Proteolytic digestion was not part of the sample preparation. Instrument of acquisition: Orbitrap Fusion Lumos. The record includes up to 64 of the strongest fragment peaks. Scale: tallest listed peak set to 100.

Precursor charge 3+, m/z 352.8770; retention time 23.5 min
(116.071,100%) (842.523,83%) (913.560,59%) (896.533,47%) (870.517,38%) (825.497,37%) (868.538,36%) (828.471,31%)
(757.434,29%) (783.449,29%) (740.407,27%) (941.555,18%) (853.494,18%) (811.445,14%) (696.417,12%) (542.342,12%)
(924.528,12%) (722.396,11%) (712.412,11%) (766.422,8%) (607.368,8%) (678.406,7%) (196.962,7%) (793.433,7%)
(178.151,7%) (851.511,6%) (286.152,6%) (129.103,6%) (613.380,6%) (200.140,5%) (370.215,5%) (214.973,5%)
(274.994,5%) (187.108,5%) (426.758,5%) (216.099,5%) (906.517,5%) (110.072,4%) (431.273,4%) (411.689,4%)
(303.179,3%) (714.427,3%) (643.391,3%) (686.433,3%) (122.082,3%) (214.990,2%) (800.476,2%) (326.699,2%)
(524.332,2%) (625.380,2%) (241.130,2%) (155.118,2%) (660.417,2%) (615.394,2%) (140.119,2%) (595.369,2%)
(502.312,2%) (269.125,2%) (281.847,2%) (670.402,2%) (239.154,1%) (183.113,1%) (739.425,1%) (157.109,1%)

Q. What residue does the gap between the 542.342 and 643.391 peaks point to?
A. They sit 101.049 apart, and that matches threonine (T) (residue mass 101.048).

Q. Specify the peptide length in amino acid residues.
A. Peptide length = 9 residues.

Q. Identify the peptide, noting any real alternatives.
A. REKKTNLAP (99%)

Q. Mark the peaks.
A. 116.071 is y1, 187.108 is y2, 269.125 is b2-17, 286.152 is b2, 370.215 is b6-18^2, 426.758 is b7-18^2, 524.332 is b4-18, 542.342 is b4, 615.394 is a5, 625.380 is b5-18, 643.391 is b5, 739.425 is b6-18, 740.407 is b6-17, 757.434 is b6, 842.523 is a7, 853.494 is b7-17, 870.517 is b7, 913.560 is a8, 924.528 is b8-17, 941.555 is b8

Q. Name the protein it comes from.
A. Replication termination factor 2 (RTF2, Q9BY42), residues 236 to 244.